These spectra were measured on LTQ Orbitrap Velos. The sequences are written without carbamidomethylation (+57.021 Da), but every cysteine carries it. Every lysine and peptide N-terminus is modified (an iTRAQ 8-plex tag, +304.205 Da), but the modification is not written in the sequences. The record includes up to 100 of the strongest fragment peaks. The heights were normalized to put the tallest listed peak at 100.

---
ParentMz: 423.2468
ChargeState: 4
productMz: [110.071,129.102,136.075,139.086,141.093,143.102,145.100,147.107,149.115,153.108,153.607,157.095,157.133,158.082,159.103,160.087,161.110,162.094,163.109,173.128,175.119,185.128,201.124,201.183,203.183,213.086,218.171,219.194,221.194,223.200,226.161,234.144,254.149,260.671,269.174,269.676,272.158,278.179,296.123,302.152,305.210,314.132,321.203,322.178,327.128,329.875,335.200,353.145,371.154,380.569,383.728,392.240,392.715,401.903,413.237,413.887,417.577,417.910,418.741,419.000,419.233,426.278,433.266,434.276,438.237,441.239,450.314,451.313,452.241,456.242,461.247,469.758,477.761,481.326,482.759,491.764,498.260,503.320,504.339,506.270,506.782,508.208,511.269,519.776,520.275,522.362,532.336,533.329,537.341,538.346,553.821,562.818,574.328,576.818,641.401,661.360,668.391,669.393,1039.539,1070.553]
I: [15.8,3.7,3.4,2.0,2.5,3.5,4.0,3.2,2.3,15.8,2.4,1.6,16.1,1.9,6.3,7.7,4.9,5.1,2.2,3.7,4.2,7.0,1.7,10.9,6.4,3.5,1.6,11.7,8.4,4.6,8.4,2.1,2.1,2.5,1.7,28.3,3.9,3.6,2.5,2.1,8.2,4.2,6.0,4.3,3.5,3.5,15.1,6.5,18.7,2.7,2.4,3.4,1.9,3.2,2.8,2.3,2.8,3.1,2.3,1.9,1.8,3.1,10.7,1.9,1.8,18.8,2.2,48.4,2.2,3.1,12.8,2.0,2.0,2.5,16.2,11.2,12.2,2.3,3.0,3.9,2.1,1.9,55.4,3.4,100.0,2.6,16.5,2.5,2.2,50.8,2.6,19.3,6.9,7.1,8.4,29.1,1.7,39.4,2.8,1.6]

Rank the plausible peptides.
QVHPDTGISK
Chance of being right: 0.99

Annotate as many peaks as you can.
immonium H: 110.071
IS-28 internal: 173.128
IS internal: 201.124
PD internal: 213.086
y1^2: 226.161
TGI-18 internal: 254.149
y2-18^2: 260.671
y2^2: 269.676
TGI internal: 272.158
PDT-18 internal: 296.123
cleaved tag: 305.210
PDT internal: 314.132
b3^2: 335.200
PDTG internal: 371.154
b4^2: 383.728
parent-18^4: 418.741
b1: 433.266
b1 isotope: 434.276
b5^2: 441.239
y1: 451.313
b6-18^2: 482.759
b6^2: 491.764
a2: 504.339
b7-18^2: 511.269
b7^2: 520.275
b2: 532.336
y2: 538.346
b8^2: 576.818
a3: 641.401
b3: 669.393
b7: 1039.539

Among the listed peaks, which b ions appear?
b1, b2, b3, b4, b5, b6, b7 and b8.

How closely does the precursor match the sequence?
Theory gives m/z 423.2490; the error is then -5.3 ppm.

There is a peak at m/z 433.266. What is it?
It is b1 at m/z 433.266: the first residue (Q), charge 1+.